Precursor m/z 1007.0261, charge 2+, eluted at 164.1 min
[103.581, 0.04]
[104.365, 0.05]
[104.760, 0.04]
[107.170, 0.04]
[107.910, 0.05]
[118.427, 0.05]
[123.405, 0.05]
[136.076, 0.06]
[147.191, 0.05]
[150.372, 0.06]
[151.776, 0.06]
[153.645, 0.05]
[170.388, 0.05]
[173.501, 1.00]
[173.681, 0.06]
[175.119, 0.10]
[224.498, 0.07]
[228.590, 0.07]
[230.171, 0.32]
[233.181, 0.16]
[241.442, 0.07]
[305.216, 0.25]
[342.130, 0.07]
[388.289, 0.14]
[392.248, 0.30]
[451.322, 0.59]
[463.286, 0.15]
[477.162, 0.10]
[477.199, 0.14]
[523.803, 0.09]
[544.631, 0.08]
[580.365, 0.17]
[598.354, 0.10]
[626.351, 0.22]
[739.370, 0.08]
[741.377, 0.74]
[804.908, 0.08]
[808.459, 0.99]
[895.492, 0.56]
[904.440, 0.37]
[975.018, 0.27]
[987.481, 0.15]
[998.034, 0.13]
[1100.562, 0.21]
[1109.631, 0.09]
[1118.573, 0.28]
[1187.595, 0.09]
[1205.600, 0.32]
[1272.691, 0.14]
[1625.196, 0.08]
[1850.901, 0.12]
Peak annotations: y4 808.46; b4 741.38; y1 451.32; y5 895.49; b5 904.44; b8 1205.60; b1 392.25; b7 1118.57; cleaved tag 305.22; b3 626.35; b7-H2O 1100.56; y2 580.37; b6-H2O 987.48; b2 463.29; y8 1272.69; precursor-H2O++ 998.03; a3 598.35; y7 1109.63; b8-H2O 1187.60; immonium Y 136.08
Top candidate: (tmtpro)-SAYDYTISPMEK(tmtpro) - confident, 99%
Theoretical neutral mass: 2012.0422 Da
Cleavages seen: 9 of 11
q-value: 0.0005
Stretches of unproven order: T6-I7, P9-M10

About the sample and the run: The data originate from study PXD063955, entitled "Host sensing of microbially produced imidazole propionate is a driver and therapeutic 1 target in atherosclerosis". Organism: Mus musculus. enzyme=trypsin. The spectra come from Orbitrap Fusion, and fragmentation was by HCD.